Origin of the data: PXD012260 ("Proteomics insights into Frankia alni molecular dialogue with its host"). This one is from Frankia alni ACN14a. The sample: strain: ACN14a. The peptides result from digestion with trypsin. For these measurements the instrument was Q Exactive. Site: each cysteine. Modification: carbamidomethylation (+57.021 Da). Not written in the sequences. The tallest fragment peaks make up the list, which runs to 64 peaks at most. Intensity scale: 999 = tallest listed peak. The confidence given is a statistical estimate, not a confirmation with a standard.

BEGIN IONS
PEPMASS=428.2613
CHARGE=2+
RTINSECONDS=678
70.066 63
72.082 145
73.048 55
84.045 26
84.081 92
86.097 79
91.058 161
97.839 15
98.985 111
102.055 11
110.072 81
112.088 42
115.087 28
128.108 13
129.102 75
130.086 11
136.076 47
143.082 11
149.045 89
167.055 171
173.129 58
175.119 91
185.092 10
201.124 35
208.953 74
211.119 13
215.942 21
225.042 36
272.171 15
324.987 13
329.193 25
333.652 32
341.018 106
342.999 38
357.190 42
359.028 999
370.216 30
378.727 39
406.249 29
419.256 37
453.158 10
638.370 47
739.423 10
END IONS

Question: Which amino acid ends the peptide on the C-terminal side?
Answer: That is arginine (R).

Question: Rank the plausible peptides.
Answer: {"VTGGRIPR": 0.95}

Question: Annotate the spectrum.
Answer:
- 70.066: immonium P
- 72.082: immonium V
- 86.097: immonium L/I
- 112.088: immonium R-NH3
- 173.129: a(2)
- 175.119: y(1)
- 201.124: b(2)
- 272.171: y(2)
- 370.216: y(7)-NH3++
- 378.727: y(7)++
- 419.256: precursor-H2O++
- 638.370: y(6)-NH3
- 739.423: y(7)-NH3